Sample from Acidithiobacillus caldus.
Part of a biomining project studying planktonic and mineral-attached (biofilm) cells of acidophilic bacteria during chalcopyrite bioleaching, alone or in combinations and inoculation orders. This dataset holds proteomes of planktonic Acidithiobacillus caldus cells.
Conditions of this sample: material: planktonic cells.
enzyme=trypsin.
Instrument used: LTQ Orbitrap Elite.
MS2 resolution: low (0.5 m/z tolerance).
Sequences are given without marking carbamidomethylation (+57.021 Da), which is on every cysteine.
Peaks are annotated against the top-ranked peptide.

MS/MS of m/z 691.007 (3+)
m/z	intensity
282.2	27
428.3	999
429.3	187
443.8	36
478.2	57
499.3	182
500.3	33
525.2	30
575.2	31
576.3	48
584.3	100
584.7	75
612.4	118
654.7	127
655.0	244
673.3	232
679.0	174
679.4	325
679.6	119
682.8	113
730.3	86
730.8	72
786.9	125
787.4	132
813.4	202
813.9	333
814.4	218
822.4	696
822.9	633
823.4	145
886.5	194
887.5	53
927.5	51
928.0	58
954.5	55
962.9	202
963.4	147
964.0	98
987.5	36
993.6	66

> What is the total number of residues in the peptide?
Peptide length = 19 residues.

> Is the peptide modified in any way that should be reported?
None.

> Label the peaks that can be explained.
- 428.3: y4
- 822.4: b15++
- 679.4: b6
- 813.4: b15-H2O++
- 962.9: b18++
- 886.5: y8
- 429.3: y4 isotope
- 499.3: y5
- 786.9: b14++
- 612.4: y6
- 584.3: b11-H2O++
- 730.3: b13++
- 478.2: b4
- 887.5: y8 isotope
- 927.5: b17++
- 987.5: y9
- 443.8: y8++
- 500.3: y5 isotope

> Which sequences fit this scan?
HQIVSNGSCTTNCLAPLAK
Match confidence: 0.99
Close rivals: -